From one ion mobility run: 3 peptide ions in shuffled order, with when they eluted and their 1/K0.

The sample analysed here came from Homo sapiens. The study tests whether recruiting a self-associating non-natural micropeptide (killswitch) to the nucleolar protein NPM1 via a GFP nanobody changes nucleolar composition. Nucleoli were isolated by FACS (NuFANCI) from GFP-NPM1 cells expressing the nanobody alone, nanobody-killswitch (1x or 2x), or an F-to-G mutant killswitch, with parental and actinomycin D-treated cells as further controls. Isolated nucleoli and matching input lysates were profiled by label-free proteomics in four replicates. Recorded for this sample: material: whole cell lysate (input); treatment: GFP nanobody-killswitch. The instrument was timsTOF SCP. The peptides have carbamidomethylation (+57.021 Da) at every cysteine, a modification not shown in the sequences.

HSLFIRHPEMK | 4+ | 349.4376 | 18.5 min | 0.694
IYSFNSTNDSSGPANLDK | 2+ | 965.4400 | 29.7 min | 1.171
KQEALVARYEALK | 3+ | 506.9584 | 24.3 min | 0.853